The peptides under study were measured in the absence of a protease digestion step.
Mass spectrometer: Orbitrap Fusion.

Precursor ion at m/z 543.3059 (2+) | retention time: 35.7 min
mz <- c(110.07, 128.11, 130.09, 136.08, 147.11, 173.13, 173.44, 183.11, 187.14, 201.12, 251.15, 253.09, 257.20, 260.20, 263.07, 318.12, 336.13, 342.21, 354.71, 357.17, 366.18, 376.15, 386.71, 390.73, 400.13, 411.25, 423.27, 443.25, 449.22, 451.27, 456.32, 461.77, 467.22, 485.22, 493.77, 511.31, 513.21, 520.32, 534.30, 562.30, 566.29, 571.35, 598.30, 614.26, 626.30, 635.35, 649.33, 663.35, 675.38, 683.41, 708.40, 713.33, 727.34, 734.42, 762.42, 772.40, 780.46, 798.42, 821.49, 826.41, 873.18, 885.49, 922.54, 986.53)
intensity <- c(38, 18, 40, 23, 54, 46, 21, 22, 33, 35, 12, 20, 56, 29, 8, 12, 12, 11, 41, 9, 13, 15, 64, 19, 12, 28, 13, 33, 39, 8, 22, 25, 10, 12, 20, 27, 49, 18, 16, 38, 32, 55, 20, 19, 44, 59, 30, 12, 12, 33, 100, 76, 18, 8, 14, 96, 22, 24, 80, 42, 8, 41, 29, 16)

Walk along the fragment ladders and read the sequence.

Given a precursor m/z of 543.3059 and a charge of 2+, the neutral mass equals 1084.597 Da.

From the C-terminus, the y series, with water plus one proton (19.018) as its origin:
y1 147.11: +128.09 = K
y2 260.20: +113.09 = L/I
y4 520.32: +260.12 = a mass that would fit L/I + M(+15.99), or P + Y
y5 635.35: +115.03 = D
y6 772.40: +137.05 = H
y7 885.49: +113.09 = L/I
y8 986.53: +101.04 = T
The last y ion falls 99.07 short of MH+, which corresponds to V

b ions, from the N-terminus, starting at a proton (1.007):
b2 201.12: +200.11 = a mass that would fit L/I + S, or T + V
b4 451.27: +250.15 = a mass that would fit H + L/I
b5 566.29: +115.02 = D
b6 713.33: +147.04 = M(+15.99)
b7 826.41: +113.08 = L/I
(MH+ - H2O) less the final b ion: 241.18 = a mass that would fit K + L/I

The matched peptide is VTLHDM(+15.99)ILK, calculated mass 1084.595 Da. Caveat: nothing in these steps tells L from I.

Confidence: very high
Assignments:
708.40  y6-CH4SO
772.40  y6
821.49  y7-CH4SO
713.33  b6
386.71  y6²⁺
635.35  y5
571.35  y5-CH4SO
147.11  y1
513.21  int(LHDM(+15.99))
173.13  a2
826.41  b7
354.71  y6-CH4SO²⁺
885.49  y7
130.09  y1-NH3
110.07  H immonium
201.12  b2
443.25  y7²⁺
566.29  b5
649.33  b6-CH4SO
260.20  y2
922.54  y8-CH4SO
411.25  y7-CH4SO²⁺
511.31  p-CH4SO²⁺
461.77  y8-CH4SO²⁺
798.42  a7
183.11  b2-H2O
456.32  y4-CH4SO
493.77  y8²⁺
253.09  int(HD)
520.32  y4
534.30  p-H2O²⁺
986.53  y8
376.15  int(DM(+15.99)I)
762.42  b7-CH4SO
366.18  int(LHD)
423.27  a4
400.13  int(HDM(+15.99))
251.15  int(LH)
467.22  int(TLHD)
357.17  b6²⁺
451.27  b4
263.07  int(DM(+15.99))